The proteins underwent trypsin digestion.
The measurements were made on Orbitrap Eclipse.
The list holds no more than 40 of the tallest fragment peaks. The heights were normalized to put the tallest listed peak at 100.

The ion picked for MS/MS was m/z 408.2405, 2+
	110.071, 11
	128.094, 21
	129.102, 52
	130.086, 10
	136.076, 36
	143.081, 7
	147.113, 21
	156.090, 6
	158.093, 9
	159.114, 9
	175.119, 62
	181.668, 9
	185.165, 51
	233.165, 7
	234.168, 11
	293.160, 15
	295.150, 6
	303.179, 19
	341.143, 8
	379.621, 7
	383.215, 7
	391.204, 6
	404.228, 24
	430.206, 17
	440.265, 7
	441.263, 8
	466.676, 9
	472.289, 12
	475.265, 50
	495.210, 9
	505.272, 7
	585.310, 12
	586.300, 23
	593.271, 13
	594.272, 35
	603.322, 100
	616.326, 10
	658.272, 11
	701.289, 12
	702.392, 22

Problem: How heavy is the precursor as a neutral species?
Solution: Multiplying (m/z − 1.00728) by 2 gives a neutral mass of 814.466 Da.

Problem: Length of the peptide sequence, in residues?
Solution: Length: 8 residues.

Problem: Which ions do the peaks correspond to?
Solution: 603.322 [y6]; 175.119 [y1]; 185.165 [a2]; 475.265 [y5]; 404.228 [y4]; 586.300 [y6-NH3]; 702.392 [y7]; 303.179 [y3]; 293.160 [y6-H2O²⁺]; 585.310 [y6-H2O]; 158.093 [y1-NH3]

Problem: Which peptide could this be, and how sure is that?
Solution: IVQATGAR 99%